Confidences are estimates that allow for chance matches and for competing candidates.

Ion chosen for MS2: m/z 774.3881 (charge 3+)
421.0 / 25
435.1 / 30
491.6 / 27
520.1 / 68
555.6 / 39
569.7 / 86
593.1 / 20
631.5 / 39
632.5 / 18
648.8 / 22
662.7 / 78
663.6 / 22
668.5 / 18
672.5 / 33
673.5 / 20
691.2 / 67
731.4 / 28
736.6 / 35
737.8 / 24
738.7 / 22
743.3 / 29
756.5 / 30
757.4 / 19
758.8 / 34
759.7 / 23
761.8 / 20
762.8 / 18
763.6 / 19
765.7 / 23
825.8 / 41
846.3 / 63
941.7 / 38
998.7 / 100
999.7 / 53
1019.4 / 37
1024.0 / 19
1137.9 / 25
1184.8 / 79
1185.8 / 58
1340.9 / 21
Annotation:
435.1 → b7(2+)
491.6 → b8(2+)
520.1 → b9(2+)
569.7 → b10(2+)
593.1 → y9(2+)
631.5 → y5
632.5 → y5+i
662.7 → b11(2+)
672.5 → b5
691.2 → b12(2+)
763.6 → b13-H2O(2+)
825.8 → y14(2+)
846.3 → b14(2+)
941.7 → y7
998.7 → y8
999.7 → y8+i
1019.4 → y17(2+)
1024.0 → b17(2+)
1137.9 → b10
1184.8 → y9
1185.8 → y9+i
1340.9 → y11
Sequence: HFHIHPVLGVWGYFPEEEK - 0.99
Formula: C113H153N27O27
Calculated mass: 2320.1429 Da
Intensity explained: 69%
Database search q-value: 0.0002
Source protein: long-chain-alcohol oxidase (SELMODRAFT_138935, D8TGC3)
Residues: 404-422
Precursor neutral mass: 2320.142 Da

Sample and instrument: The biological source of the sample is Selaginella moellendorffii. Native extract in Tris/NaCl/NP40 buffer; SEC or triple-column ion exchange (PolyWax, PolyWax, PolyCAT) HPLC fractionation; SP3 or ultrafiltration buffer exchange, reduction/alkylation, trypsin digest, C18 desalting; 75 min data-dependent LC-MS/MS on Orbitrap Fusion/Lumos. Sample conditions: run type: fraction series; material: green tissue; extract: native protein extract, size exclusion chromatography; fraction: SEC fraction 23. The proteins were cleaved with trypsin. Instrument for these spectra: Orbitrap Fusion Lumos. Low-resolution MS/MS; allow 0.5 m/z on fragment masses.